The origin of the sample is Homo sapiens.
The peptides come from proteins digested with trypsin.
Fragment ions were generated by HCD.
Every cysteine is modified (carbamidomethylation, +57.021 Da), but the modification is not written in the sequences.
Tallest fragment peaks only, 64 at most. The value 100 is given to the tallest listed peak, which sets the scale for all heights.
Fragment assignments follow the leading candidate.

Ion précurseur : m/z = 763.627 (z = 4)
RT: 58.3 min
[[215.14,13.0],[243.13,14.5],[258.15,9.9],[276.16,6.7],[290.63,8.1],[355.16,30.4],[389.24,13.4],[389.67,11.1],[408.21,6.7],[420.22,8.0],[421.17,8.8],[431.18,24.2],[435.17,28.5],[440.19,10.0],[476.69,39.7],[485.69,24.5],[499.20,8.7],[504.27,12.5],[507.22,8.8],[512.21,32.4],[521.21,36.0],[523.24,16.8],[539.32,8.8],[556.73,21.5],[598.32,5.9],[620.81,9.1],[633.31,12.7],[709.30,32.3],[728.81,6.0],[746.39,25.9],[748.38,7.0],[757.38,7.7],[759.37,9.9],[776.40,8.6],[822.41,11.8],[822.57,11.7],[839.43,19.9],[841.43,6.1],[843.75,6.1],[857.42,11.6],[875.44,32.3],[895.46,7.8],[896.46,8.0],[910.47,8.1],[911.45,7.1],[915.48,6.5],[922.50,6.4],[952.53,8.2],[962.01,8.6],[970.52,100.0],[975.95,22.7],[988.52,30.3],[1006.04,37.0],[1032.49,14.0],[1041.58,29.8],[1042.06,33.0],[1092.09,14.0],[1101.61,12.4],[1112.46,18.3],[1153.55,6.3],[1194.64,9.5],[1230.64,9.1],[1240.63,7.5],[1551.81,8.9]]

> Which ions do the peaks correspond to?
m/z 276.16: y2 +EK
m/z 389.24: y3 +L
m/z 504.27: y4 +D
m/z 633.31: y5 +E
m/z 746.39: y6 +L
m/z 875.44: y7 +E
m/z 988.52: y8 +L
m/z 1101.61: y9 +I
m/z 1230.64: y10 +E
m/z 970.52: y16^2
m/z 1006.04: y17^2 +A
m/z 1092.09: y19^2 +TA
m/z 843.75: y22^3 +GEC
m/z 408.21: b3 +RNH
m/z 523.24: b4 +D
m/z 290.63: b5^2 +G
m/z 709.30: b6 +E
m/z 355.16: b6^2
m/z 435.17: b7^2 +C
m/z 485.69: b8^2 +T
m/z 521.21: b9^2 +A
m/z 1112.46: b10 +A
m/z 556.73: b10^2
m/z 975.95: b17^2
m/z 1032.49: b18^2 +I
m/z 1153.55: b20^2 +LE
m/z 258.15: y2-H2O
m/z 857.42: y7-H2O
m/z 962.01: y16-NH3^2
m/z 476.69: b8-H2O^2
m/z 512.21: b9-H2O^2
m/z 759.37: parent-NH3^4
m/z 215.14: IE-CO internal
m/z 243.13: IE internal

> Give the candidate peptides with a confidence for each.
RNHDGECTAAPTNRQIEILELEDLEK
Chance of being right: 0.99

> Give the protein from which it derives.
Nuclear pore complex protein Nup160 (NUP160, Q12769), residues 1160 to 1185.